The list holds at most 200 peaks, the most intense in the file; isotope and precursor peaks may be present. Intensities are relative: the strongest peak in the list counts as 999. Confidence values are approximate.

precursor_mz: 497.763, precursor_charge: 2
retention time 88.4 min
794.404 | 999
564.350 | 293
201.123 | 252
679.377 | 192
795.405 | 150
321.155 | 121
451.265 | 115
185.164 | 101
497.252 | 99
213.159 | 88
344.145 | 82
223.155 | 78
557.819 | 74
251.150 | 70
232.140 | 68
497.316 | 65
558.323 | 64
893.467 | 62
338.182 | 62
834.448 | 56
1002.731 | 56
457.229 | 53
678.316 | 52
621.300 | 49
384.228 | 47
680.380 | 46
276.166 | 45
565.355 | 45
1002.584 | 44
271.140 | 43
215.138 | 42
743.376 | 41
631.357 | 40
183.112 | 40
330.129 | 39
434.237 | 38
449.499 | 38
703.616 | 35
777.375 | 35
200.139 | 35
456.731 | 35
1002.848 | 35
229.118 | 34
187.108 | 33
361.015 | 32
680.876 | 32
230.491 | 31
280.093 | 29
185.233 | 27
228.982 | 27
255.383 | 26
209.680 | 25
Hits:
* TVDDILYR	99%
Mods: none
Molecular formula: C44H71N11O15
Matched intensity: 62%
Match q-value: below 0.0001
Source protein: Histidinol dehydrogenase (hisD, Q8KEY6)
Position in protein: 31-38
Order not shown by the fragments: Y7-R8
Ions assigned: 183.112 b2-H2O; 201.123 b2; 229.118 internal-DI; 321.155 y2-NH3; 330.129 internal-VDD; 338.182 y2; 344.145 internal-DDI; 434.237 y3-NH3; 451.265 y3; 457.229 internal-DDIL; 564.350 y4; 565.355 y4 isotope; 679.377 y5; 680.380 y5 isotope; 777.375 y6-NH3; 794.404 y6; 795.405 y6 isotope; 893.467 y7

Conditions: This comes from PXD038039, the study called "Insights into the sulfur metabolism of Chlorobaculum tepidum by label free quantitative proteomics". This one is from Chlorobaculum tepidum TLS. Sample conditions: material: whole cell lysate; time: 40 hours post incubation. Cleavage enzyme: trypsin. These are HCD spectra.